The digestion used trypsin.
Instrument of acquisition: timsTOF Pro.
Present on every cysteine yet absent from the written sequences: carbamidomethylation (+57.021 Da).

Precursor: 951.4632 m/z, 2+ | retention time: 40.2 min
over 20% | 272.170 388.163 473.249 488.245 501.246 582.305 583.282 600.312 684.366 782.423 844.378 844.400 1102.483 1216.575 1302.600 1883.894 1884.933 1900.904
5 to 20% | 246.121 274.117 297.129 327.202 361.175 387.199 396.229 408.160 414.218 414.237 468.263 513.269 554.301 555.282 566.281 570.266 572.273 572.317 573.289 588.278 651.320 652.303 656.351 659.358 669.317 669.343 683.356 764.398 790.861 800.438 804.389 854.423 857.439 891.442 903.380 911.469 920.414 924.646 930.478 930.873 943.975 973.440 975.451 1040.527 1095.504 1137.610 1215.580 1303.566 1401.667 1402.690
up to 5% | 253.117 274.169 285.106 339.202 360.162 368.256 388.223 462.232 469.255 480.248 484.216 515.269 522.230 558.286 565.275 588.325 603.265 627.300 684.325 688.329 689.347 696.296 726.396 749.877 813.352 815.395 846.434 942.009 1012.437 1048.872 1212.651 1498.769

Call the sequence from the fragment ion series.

The 2+ precursor ion, m/z 951.4632, has neutral mass 1900.912 Da.

y series, C-terminal residue first, counted from water plus a proton (19.018):
y2 272.170: +253.152 = maybe P + R; order not shown
y3 387.199: +115.029 = D
y4 488.245: +101.046 = T
y6 684.366: +196.121 = maybe P + V; order not shown
y7 844.400: +160.034 = C(+57.02)
y8 973.440: +129.040 = E
y9 1102.483: +129.043 = E
y10 1215.580: +113.097 = L/I
y11 1302.600: +87.020 = S
y12 1401.667: +99.067 = V
What is left from the last y ion to MH+: 500.25 = a stretch of undetermined residues

Starting from a proton (1.007), the b series reads from the N-terminus:
b2 274.117: +273.110 = maybe C(+57.02) + L/I, or S + W; order not shown
b3 388.163: +114.046 = N
b4 501.246: +113.083 = L/I
b5 600.312: +99.066 = V
b7 800.438: +200.126 = maybe L/I + S, or T + V; order not shown

Putting the steps together: [gap 273.110]NLVSLEEC[gap 196.121]TD[gap 253.152]. This is not a full sequence. L = Leu or Ile.

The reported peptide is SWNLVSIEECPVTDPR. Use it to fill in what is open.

The gap of 273.110 is SW, calculated 273.111.
The gap of 196.121 is PV, calculated 196.121.
The gap of 253.152 is PR, calculated 253.154.
Calculated mass 1900.899 Da; observed 1900.912 Da.

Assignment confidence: 0.99
Annotation:
| m/z | ion |
|---|---|
| 246.121 | a2 |
| 272.170 | y2 |
| 274.117 | b2 |
| 327.202 | internal NLV |
| 360.162 | a3 |
| 387.199 | y3 |
| 388.163 | b3 |
| 414.237 | internal NLVS |
| 473.249 | a4 |
| 484.216 | b4-NH3 |
| 488.245 | y4 |
| 501.246 | b4 |
| 572.317 | a5 |
| 582.305 | b5-H2O |
| 583.282 | b5-NH3 |
| 600.312 | b5 |
| 669.343 | b6-H2O |
| 684.366 | y6 |
| 782.423 | b7-H2O |
| 800.438 | b7 |
| 844.400 | y7 |
| 911.469 | b8-H2O |
| 973.440 | y8 |
| 1102.483 | y9 |
| 1215.580 | y10 |
| 1302.600 | y11 |
| 1401.667 | y12 |